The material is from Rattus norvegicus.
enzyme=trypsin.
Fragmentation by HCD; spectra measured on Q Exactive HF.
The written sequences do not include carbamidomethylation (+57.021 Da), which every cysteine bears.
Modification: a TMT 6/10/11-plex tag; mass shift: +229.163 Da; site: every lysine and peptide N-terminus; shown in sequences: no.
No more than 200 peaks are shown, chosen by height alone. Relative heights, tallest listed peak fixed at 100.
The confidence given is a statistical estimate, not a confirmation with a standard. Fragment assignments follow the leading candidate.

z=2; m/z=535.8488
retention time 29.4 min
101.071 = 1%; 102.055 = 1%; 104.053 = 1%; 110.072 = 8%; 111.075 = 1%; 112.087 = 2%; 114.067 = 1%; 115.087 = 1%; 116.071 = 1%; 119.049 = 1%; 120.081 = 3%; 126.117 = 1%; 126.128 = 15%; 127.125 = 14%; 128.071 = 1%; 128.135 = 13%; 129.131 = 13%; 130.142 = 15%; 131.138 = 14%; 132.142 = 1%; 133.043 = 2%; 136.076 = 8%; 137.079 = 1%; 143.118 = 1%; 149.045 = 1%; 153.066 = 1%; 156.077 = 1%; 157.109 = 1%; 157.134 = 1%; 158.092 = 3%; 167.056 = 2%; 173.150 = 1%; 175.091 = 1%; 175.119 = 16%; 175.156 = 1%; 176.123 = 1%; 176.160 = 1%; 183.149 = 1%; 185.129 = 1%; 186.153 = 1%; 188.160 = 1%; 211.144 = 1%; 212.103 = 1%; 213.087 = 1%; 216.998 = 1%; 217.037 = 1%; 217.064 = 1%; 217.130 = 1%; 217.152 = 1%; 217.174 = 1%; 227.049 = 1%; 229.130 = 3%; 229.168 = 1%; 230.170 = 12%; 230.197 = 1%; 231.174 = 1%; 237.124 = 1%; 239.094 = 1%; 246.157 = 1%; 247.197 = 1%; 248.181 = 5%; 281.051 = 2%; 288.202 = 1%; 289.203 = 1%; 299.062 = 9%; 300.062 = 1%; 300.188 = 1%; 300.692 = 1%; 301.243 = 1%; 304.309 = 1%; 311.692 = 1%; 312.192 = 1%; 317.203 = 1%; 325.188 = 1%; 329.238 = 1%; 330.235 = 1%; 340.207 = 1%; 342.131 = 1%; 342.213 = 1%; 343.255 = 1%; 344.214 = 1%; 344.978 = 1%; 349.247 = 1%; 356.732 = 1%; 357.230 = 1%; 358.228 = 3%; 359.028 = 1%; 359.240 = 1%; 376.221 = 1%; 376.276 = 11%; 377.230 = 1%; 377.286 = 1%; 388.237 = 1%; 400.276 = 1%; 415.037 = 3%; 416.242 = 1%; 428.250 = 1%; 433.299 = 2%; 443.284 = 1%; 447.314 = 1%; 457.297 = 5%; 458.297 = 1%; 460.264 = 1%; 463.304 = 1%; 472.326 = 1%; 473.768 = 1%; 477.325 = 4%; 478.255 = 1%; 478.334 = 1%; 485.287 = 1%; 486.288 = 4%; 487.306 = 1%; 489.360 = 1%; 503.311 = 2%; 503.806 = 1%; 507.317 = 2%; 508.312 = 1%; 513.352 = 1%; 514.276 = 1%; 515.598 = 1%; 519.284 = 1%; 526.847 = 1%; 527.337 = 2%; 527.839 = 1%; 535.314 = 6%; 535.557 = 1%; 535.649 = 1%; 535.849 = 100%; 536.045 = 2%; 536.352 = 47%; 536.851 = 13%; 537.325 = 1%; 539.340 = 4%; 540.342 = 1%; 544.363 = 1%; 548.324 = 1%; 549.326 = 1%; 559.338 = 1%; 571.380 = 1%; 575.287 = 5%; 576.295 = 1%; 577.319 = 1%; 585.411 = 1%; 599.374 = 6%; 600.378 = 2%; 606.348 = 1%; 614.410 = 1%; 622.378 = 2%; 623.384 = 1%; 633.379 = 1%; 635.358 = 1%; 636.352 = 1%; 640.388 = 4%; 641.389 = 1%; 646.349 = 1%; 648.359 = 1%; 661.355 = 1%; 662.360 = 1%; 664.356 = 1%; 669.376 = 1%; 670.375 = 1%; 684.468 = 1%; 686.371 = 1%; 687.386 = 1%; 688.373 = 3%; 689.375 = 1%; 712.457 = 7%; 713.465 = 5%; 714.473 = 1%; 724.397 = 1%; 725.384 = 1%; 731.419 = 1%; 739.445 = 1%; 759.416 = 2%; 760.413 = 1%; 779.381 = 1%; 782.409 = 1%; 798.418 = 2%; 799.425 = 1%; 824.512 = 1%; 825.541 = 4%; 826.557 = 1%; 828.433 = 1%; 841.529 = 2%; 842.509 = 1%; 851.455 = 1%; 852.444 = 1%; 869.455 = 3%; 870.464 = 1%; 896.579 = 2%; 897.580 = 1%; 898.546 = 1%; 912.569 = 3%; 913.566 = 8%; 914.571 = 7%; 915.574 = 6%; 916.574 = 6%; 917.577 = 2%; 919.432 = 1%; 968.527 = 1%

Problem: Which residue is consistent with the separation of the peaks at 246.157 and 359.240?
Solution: The gap amounts to 113.083; the matching residue is leucine or isoleucine (L/I) at residue mass 113.084.

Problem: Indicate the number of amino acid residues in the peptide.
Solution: It has 7 residues.

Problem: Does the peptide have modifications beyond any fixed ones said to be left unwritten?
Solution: No, none to report.

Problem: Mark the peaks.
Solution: 175.119 y1 +R | 246.157 y2 +A | 359.240 y3 +L | 472.326 y4 +I | 585.411 y5 +L | 358.228 b1 +Q | 486.288 b2 +Q | 599.374 b3 +L | 712.457 b4 +I | 825.541 b5 +L | 896.579 b6 +A | 157.109 y1-H2O | 158.092 y1-NH3 | 229.130 y2-NH3 | 342.213 y3-NH3 | 330.235 a1 | 571.380 a3 | 526.847 parent-H2O(2+) | 527.337 parent-NH3(2+) | 535.849 parent(2+) | 101.071 Q immonium | 112.087 R-NH3 immonium | 230.170 intact tag | 126.117 reporter | 126.128 reporter | 127.125 reporter | 128.135 reporter | 129.131 reporter | 130.142 reporter | 131.138 reporter | 132.142 reporter M+1 | 176.123 y1 M+1 | 231.174 intact tag M+1 | 527.839 parent-NH3(2+) M+1 | 536.352 parent(2+) M+1 | 536.851 parent(2+) M+2 | 600.378 b3 M+1 | 713.465 b4 M+1 | 714.473 b4 M+2 | 897.580 b6 M+1

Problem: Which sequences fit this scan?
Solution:
* QQLILAR (prob. 0.99)

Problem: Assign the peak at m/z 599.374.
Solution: The annotation at m/z 599.374 is b3, which stands for the first 3 residues (QQL), charge 1+.